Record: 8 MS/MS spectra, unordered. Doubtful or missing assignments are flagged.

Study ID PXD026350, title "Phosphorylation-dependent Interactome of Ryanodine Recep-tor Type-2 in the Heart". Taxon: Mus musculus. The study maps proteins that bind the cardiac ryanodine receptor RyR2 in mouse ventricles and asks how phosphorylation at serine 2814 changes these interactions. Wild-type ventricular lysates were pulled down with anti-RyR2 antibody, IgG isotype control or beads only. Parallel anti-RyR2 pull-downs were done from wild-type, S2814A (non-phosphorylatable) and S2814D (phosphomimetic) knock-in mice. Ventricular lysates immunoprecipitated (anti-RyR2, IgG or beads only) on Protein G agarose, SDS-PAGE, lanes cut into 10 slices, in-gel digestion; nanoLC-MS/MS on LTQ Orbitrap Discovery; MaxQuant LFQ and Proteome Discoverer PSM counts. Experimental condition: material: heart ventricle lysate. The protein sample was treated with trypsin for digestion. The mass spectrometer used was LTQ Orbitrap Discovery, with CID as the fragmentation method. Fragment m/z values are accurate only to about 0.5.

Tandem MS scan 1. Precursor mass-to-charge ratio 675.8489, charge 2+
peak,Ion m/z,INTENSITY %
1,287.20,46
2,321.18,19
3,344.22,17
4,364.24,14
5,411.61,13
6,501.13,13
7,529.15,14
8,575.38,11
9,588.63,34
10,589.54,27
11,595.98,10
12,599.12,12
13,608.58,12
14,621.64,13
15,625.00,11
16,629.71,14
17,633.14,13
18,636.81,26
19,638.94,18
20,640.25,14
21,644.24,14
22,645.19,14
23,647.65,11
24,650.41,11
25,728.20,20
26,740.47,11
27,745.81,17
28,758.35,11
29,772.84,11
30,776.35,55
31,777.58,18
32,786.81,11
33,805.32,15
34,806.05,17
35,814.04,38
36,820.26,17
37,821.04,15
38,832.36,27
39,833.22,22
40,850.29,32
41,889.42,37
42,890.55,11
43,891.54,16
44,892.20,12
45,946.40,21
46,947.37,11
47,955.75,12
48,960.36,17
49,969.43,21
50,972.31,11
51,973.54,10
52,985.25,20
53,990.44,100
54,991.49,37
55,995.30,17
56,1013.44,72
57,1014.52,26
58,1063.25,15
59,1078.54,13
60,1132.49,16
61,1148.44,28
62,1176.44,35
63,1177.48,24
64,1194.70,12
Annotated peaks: 501.13 = y3 +YYR | 776.35 = y6 +TSS | 889.42 = y7 +I | 990.44 = y8 +T | 575.38 = b4 | 850.29 = b7 +TSS | 1013.44 = b8 +Y | 1176.44 = b9 +Y | 758.35 = y6-H2O | 344.22 = b2-NH3 | 832.36 = b7-H2O | 890.55 = y7 M+1 | 991.49 = y8 M+1 | 1014.52 = b8 M+1 | 1177.48 = b9 M+1
Putative peptide: (cam)-FRTITSSYYR
Probability: 70%
Other candidates: n/a

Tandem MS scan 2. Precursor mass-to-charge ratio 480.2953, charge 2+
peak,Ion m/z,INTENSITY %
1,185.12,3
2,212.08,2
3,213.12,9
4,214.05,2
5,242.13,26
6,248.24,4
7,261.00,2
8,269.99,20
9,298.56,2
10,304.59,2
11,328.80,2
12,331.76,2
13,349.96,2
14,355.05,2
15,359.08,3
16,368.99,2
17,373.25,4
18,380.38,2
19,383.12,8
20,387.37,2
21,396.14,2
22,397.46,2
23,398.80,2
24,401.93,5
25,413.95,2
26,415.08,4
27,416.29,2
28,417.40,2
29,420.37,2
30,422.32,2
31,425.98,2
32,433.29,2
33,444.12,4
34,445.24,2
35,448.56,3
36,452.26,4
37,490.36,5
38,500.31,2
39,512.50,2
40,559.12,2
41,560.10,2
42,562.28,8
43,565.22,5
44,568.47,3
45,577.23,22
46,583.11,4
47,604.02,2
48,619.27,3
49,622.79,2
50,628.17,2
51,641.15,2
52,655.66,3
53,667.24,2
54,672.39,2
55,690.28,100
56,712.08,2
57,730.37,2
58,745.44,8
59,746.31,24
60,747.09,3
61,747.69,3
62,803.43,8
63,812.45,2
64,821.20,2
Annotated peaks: 248.24 = y2 +TK | 577.23 = y5 +SLE | 690.28 = y6 +L | 803.43 = y7 +L | 269.99 = b2 +(cam)-VL | 383.12 = b3 +L | 359.08 = y3-H2O | 672.39 = y6-H2O | 452.26 = b4-H2O | 565.22 = b5-H2O | 242.13 = a2
Putative peptide: (cam)-VLLSLETK
Probability: 85%
Other candidates: n/a
Mods: carbamidomethylation on the N-terminus

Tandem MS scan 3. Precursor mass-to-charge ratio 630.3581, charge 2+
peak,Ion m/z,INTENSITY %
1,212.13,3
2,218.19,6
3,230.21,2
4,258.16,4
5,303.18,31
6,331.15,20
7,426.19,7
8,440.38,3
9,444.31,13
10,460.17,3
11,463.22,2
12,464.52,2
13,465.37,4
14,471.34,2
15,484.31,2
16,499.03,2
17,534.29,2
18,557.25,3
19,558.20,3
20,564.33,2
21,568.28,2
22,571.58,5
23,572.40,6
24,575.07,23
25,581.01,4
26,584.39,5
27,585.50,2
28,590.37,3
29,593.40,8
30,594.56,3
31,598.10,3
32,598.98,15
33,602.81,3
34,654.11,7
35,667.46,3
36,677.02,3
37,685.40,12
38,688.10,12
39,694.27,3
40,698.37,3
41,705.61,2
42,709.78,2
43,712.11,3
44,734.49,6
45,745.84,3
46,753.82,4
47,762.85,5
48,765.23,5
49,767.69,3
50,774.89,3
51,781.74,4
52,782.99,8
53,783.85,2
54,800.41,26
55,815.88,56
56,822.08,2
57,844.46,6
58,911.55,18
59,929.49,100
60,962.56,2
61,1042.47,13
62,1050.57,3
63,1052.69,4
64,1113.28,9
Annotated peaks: 444.31 = y4 | 572.40 = y5 +K | 685.40 = y6 +L | 800.41 = y7 +D | 929.49 = y8 +E | 460.17 = b3 +(cam)-C(cam)IE | 575.07 = b4 +D | 688.10 = b5 +L | 1113.28 = b9 | 426.19 = y4-H2O | 303.18 = a2 | 331.15 = y3 or b2 | 911.55 = y8-H2O or b7-H2O | 1042.47 = b8 or y9
Putative peptide: (cam)-C(cam)IEDLKLLAK
Probability: 65%
Other candidates: n/a

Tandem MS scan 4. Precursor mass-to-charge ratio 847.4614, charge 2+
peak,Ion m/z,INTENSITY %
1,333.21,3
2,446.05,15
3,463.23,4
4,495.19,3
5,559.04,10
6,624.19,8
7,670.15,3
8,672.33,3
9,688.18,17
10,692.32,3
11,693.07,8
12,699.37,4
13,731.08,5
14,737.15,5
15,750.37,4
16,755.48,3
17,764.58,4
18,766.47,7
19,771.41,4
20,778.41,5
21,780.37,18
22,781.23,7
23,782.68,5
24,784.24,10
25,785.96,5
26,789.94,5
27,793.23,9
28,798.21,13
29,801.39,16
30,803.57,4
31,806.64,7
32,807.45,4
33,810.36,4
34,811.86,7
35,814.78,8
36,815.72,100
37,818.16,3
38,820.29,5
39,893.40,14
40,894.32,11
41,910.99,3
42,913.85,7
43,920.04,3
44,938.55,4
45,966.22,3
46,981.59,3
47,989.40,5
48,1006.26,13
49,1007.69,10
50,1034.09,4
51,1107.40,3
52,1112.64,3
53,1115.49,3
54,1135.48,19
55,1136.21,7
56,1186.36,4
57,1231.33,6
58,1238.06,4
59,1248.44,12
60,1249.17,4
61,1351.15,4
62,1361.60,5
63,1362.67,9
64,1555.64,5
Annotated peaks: 463.23 = y4 | 780.37 = y7 +TTD | 893.40 = y8 +I | 1006.26 = y9 +I | 1135.48 = y10 +E | 1248.44 = y11 +L | 1361.60 = y12 +L | 446.05 = b3 +(cam)-M(ox)QL | 559.04 = b4 +L | 688.18 = b5 +E | 801.39 = b6 +I | 989.40 = y9-NH3 | 670.15 = b5-H2O | 784.24 = b6-NH3 | 781.23 = y7 M+1
Putative peptide: (cam)-M(ox)QLLEIITTDKTSK
Probability: 70%
Other candidates: n/a

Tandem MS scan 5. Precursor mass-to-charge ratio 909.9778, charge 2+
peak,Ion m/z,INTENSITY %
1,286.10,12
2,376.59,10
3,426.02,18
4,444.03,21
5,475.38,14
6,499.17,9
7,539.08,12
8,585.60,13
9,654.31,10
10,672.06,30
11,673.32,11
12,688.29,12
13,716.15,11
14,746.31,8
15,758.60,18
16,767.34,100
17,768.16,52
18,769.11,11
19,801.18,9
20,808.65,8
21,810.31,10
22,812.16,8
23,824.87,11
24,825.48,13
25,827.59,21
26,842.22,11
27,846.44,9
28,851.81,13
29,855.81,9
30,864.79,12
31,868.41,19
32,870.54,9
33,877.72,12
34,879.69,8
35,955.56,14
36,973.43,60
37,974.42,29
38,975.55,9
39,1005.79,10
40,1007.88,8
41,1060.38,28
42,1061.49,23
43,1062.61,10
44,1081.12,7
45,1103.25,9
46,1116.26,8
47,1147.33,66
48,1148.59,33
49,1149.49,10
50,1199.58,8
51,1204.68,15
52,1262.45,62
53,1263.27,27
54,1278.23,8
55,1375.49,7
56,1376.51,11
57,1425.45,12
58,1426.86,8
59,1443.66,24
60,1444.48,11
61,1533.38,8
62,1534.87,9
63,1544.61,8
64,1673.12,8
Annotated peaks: 716.15 = y6 | 973.43 = y8 +PC(cam) | 1060.38 = y9 +S | 1147.33 = y10 +S | 1262.45 = y11 +D | 1375.49 = y12 +I | 688.29 = y12++ | 1533.38 = y14 +GT | 767.34 = y14++ | 824.87 = y15++ +D | 286.10 = b2 +(cam)-ID | 444.03 = b4 +GT | 672.06 = b6 +ID | 846.44 = b8 +SS | 1103.25 = b10 +PC(cam) | 1443.66 = b13 +LKV | 1544.61 = b14 +T | 426.02 = b4-H2O | 539.08 = b5-H2O | 654.31 = b6-H2O | 1425.45 = b13-H2O | 974.42 = y8 M+1 | 1061.49 = y9 M+1 | 1263.27 = y11 M+1 | 1444.48 = b13 M+1
Putative peptide: (cam)-IDGTIDSSPC(cam)LKVTQK
Probability: 85%
Other candidates: n/a
Mods: carbamidomethylation on the N-terminus and carbamidomethylation on C10

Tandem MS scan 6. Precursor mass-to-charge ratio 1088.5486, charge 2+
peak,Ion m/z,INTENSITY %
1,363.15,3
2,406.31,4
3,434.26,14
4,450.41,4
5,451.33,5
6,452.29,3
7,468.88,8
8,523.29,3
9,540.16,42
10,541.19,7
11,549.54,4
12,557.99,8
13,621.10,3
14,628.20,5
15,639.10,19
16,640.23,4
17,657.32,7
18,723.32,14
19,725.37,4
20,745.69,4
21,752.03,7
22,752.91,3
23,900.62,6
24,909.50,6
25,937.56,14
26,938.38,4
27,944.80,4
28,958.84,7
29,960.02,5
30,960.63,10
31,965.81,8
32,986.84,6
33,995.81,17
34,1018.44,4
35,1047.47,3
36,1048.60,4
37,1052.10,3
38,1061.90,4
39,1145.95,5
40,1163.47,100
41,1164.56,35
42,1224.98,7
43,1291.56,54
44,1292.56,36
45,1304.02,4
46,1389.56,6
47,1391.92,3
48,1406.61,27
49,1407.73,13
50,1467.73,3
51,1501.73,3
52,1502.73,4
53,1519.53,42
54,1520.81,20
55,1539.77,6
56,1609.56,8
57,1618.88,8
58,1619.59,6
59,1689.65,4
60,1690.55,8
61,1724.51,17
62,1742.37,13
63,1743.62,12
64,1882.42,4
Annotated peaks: 363.15 = y3 +STR | 434.26 = y4 +A | 723.32 = y7 +SSD | 937.56 = y9 +TL | 1163.47 = y11 +PE | 1291.56 = y12 +K | 1406.61 = y13 +D | 1519.53 = y14 +L | 1618.88 = y15 +V | 1689.65 = y16 +A | 909.50 = y17++ +Q | 995.81 = y19++ +AT | 557.99 = b5 | 657.32 = b6 +V | 1048.60 = y10-H2O | 1389.56 = y13-NH3 | 1501.73 = y14-H2O | 1502.73 = y14-NH3 | 540.16 = b5-H2O | 639.10 = b6-H2O | 1609.56 = b15-H2O | 938.38 = y9 M+1 | 1164.56 = y11 M+1 | 1292.56 = y12 M+1 | 1407.73 = y13 M+1
Putative peptide: (cam)-EATQAVLDKPETLSSDASTR
Probability: 50%
Other candidates: E(cam)ATQAVLDKPETLSSDASTR (20%)

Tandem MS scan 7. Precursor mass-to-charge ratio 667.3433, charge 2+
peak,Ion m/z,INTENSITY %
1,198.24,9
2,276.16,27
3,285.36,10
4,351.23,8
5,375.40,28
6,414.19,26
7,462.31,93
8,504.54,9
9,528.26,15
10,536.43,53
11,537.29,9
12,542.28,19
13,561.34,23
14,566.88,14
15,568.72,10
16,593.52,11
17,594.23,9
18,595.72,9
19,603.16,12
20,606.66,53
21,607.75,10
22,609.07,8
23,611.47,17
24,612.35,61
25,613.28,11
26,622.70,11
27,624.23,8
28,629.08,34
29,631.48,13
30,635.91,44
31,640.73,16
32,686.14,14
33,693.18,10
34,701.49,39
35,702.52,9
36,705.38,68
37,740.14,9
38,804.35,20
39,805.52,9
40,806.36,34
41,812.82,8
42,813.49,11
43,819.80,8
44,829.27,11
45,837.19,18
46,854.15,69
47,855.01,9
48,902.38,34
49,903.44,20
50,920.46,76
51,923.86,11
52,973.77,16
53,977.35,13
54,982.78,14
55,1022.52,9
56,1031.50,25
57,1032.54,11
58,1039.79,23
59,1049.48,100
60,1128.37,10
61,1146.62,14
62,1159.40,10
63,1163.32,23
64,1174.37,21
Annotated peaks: 276.16 = y2 +TR | 462.31 = y4 +SV | 561.34 = y5 +V | 705.38 = y7 +GS | 806.36 = y8 +T | 920.46 = y9 +N | 1049.48 = y10 +E | 414.19 = b3 +(cam)-INE | 528.26 = b4 +N | 629.08 = b5 +T | 1031.50 = y10-H2O | 612.35 = b5-NH3 | 613.28 = b5-NH3 M+1 | 1032.54 = y10-H2O M+1
Putative peptide: (cam)-INENTGSVSVTR
Probability: 85%
Other candidates: n/a
Mods: carbamidomethylation on the N-terminus

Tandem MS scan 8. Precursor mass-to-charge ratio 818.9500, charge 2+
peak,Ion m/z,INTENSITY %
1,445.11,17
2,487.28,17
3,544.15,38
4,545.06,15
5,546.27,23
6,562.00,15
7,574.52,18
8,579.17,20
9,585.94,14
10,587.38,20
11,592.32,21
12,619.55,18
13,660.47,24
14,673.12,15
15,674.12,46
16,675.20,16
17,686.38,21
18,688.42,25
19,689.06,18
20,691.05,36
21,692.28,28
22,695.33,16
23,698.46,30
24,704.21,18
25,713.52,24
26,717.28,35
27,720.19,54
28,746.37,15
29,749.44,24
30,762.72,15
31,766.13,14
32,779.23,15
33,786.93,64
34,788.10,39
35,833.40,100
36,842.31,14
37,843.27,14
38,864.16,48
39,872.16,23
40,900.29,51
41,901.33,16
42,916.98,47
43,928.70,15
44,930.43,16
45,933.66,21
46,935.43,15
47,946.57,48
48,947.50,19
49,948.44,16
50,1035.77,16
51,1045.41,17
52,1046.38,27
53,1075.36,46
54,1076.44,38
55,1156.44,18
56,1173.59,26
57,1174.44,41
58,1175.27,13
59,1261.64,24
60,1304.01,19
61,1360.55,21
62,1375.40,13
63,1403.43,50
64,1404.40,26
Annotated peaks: 592.32 = y5 | 720.19 = y6 +K | 833.40 = y7 +L | 946.57 = y8 +L | 1075.36 = y9 +E | 1174.44 = y10 +V | 1261.64 = y11 +S | 1375.40 = y13 +GG | 688.42 = y13++ | 717.28 = y14++ +G | 562.00 = b6 | 691.05 = b7 +E | 1045.41 = b10 +LLK | 1173.59 = b11 +Q | 1403.43 = b13 +MV | 445.11 = b5-H2O | 544.15 = b6-H2O | 673.12 = b7-H2O | 1156.44 = b11-NH3 or y10-H2O | 545.06 = b6-H2O M+1 | 947.50 = y8 M+1 | 1076.44 = y9 M+1 | 1175.27 = y10 M+1 | 1404.40 = b13 M+1
Putative peptide: (cam)-FGGGSVELLKQMVSK
Probability: 30%
Other candidates: n/a